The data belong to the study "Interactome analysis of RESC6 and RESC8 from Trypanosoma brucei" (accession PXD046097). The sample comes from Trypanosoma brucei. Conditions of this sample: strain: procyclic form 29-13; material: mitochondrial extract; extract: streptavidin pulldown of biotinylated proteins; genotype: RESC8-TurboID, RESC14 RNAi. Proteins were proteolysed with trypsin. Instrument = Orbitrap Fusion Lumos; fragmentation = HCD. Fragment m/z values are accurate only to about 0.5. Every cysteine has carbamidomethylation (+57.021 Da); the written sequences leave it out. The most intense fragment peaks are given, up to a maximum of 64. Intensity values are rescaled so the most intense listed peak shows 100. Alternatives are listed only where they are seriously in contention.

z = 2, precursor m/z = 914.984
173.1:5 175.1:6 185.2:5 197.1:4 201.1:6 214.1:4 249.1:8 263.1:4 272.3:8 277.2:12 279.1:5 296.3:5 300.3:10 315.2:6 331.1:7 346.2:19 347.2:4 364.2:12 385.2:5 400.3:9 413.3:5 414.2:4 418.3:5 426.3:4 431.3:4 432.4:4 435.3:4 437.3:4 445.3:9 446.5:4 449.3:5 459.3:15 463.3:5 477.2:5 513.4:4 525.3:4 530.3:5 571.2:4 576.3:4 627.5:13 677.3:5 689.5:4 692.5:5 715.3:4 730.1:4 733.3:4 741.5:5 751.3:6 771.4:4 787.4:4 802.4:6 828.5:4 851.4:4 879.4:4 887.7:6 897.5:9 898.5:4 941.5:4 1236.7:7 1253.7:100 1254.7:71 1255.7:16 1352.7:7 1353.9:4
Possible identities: {"YLSLVPSGALQNGEGAPR": "99%"}
Modifications: none; Molecular formula: C80H129N23O26; Matched intensity: 57%; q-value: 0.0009; Source protein: RING-type E3 ubiquitin transferase (Tb03.48O8.510, Q582V4); Residues: 151-168
Annotation: 1253.7 y13 | 1254.7 y13 isotope | 346.2 b3-H2O | 459.3 b4-H2O | 627.5 y13²⁺ | 364.2 b3 | 277.2 b2 | 400.3 y4 | 249.1 a2 | 272.3 y2 | 1236.7 y13-NH3 | 1352.7 y14 | 175.1 y1 | 449.3 a4 | 477.2 b4 | 828.5 y8 | 576.3 b5 | 941.5 y9 | 1353.9 y14 isotope